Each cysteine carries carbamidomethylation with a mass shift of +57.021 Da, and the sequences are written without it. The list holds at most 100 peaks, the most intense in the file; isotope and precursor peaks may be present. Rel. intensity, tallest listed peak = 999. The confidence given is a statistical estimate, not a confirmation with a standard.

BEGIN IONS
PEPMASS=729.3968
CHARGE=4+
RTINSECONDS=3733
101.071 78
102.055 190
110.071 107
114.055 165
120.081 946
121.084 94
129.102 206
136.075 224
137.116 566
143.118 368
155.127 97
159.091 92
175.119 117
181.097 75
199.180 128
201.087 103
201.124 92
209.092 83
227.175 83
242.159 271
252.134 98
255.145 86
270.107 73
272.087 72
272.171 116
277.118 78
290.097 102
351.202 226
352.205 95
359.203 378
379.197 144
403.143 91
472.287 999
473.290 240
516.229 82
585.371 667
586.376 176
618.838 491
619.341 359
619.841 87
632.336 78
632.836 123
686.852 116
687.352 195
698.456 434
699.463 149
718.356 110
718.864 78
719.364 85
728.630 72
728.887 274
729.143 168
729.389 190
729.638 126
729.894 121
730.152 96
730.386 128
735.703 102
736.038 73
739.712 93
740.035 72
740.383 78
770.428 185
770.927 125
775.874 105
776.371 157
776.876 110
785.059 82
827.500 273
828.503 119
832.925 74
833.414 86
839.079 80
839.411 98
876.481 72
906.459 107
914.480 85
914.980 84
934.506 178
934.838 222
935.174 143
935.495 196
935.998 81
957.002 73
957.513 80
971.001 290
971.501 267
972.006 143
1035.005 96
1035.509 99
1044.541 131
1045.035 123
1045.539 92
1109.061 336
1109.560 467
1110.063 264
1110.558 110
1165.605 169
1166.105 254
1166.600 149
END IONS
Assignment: [Acetyl]-ASSDIQVKELEKRASGQAFELILSPR
P(correct): 0.99
Modifications: acetylation on the N-terminus; Molecular formula: C127H212N36O42; Calculated mass: 2913.5560 Da; Mass error: +0.7 ppm; Organism: Homo sapiens; Residues the ladder does not order: Q6-Q17
Explained peaks: Imm-Q (101.071) | Imm-E (102.055) | b1 (114.055) | Imm-F (120.081) | Imm-F M+1 (121.084) | y1 (175.119) | int LI-CO (199.180) | b2 (201.087) | int LS (201.124) | int LI (227.175) | y2-NH3 (255.145) | b3-H2O (270.107) | int SSD-H2O (272.087) | y2 (272.171) | int FE (277.118) | int SSD (290.097) | y3 (359.203) | b4 (403.143) | y4 (472.287) | y4 M+1 (473.290) | b5 (516.229) | y5 (585.371) | y5 M+1 (586.376) | y6 (698.456) | y6 M+1 (699.463) | b20 3+ (739.712) | y7 (827.500) | y7 M+1 (828.503) | y23 3+ (876.481) | y25 3+ (934.506) | y25 3+ M+1 (934.838) | y25 3+ M+2 (935.174) | b17 2+ (935.495) | b17 2+ M+1 (935.998) | b18 2+ (971.001) | b18 2+ M+1 (971.501) | b18 2+ M+2 (972.006) | b19 2+ (1044.541) | b19 2+ M+1 (1045.035) | b19 2+ M+2 (1045.539) | b20 2+ (1109.061) | b20 2+ M+1 (1109.560) | b20 2+ M+2 (1110.063) | b20 2+ M+3 (1110.558) | b21 2+ (1165.605) | b21 2+ M+1 (1166.105) | b21 2+ M+2 (1166.600)

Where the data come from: The material is from Homo sapiens. Proteins were proteolysed with trypsin. Fragmentation method: HCD.